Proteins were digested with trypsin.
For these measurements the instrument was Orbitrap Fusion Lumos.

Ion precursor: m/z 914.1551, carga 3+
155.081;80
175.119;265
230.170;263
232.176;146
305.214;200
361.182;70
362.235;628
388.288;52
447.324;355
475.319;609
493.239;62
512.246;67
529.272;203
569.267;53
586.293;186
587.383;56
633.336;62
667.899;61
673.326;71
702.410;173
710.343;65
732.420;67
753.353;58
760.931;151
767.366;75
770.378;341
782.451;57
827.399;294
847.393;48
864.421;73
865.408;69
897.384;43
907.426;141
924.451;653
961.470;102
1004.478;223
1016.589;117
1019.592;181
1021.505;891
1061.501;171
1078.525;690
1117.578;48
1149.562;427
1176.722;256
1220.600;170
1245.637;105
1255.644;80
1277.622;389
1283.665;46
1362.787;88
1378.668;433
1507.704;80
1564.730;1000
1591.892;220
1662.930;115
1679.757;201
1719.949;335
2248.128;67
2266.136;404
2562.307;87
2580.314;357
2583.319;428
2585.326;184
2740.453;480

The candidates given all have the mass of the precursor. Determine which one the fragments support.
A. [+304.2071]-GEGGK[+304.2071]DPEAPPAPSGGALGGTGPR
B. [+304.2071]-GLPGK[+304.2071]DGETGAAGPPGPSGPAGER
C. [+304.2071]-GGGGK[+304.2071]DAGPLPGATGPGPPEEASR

The peptide is [+304.2071]-GLPGK[+304.2071]DGETGAAGPPGPSGPAGER (B).

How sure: firm, 99%
Peak assignments:
175.119 → y1+
361.182 → y3+
529.272 → y5+
586.293 → y6+
673.326 → y7+
770.378 → y8+
827.399 → y9+
924.451 → y10+
1021.505 → y11+
1078.525 → y12+
1149.562 → y13+
1220.600 → y14+
1277.622 → y15+
1378.668 → y16+
1507.704 → y17+
1564.730 → y18+
1679.757 → y19+
2266.136 → y22+
362.235 → b1+
475.319 → b2+
1176.722 → b6+
1362.787 → b8+
732.420 → b9++
760.931 → b10++
1591.892 → b11+
1662.930 → b12+
1719.949 → b13+
1283.665 → b23++
512.246 → y5-NH3+
569.267 → y6-NH3+
753.353 → y8-NH3+
907.426 → y10-NH3+
1004.478 → y11-NH3+
1061.501 → y12-NH3+
2248.128 → y22-H2O+
447.324 → a2+
2740.453 → p+
155.081 → int. PG
493.239 → int. PPGPSG
587.383 → int. PGK[+304.2071]
702.410 → int. PGK[+304.2071]D
305.214 → intact tag